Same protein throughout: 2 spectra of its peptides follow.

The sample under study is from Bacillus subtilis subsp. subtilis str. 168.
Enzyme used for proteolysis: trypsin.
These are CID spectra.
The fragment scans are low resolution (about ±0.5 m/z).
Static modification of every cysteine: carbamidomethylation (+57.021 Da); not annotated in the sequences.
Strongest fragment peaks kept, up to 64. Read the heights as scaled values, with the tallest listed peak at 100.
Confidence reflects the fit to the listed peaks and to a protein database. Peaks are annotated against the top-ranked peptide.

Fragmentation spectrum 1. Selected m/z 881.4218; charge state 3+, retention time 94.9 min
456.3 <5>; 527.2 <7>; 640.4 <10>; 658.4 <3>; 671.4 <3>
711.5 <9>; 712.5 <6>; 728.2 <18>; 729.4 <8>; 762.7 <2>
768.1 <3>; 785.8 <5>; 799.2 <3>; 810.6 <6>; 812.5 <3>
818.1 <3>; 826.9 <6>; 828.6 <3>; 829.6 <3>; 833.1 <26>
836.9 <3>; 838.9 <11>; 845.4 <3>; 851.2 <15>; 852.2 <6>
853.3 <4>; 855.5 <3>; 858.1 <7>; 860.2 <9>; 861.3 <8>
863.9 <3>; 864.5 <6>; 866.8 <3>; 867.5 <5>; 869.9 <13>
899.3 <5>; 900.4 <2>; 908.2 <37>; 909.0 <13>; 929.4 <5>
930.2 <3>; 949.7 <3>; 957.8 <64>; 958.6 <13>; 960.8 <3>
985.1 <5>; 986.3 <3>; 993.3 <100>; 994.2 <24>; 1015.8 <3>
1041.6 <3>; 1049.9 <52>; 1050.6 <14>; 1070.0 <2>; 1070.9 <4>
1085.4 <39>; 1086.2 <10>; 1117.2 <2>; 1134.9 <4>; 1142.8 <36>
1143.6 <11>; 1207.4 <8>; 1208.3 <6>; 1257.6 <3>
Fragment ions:
b6-H2O: 527.2
b7-H2O: 640.4
b7: 658.4
b8-H2O: 711.5
y11++: 728.2
b9: 828.6
b22+++ or y21-H2O+++: 833.1
y21+++: 838.9
y13++: 851.2
y14++: 908.2
y15++: 957.8
y16++: 993.3
y17++: 1049.9
y18++: 1085.4
y19++: 1142.8
y21++: 1257.6
Putative IDs:
1) AGTEDALAVNMDLEFERNAERYK (99%)

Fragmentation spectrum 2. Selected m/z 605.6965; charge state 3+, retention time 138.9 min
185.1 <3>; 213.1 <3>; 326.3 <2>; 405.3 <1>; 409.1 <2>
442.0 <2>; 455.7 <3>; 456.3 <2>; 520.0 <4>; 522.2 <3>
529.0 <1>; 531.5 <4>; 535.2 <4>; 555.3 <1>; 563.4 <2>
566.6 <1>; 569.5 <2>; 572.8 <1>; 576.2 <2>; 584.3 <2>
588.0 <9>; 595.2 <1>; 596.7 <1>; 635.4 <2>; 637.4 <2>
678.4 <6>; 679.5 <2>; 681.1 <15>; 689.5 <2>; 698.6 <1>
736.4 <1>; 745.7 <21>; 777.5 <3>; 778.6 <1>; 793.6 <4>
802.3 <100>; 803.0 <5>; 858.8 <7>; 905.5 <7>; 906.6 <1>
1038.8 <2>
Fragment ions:
a2: 185.1
b2: 213.1
b3: 326.3
b9++: 520.0
y9++: 531.5
y14+++: 535.2
y5: 563.4
y10++: 588.0
y11++: 637.4
y6: 678.4
y6 isotope: 679.5
y12++: 681.1
y13++: 745.7
y7: 777.5
y7 isotope: 778.6
y14++: 802.3
y15++: 858.8
y8: 905.5
y8 isotope: 906.6
b9: 1038.8
Putative IDs:
1) VLLESVLRQVDGFVIK (99%)

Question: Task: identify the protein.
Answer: Aconitate hydratase A (citB, P09339).

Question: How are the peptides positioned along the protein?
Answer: VLLESVLRQVDGFVIK (51-66), AGTEDALAVNMDLEFERNAERYK (143-165).

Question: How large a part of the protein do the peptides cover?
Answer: 4% of the protein: 39 of 909 residues.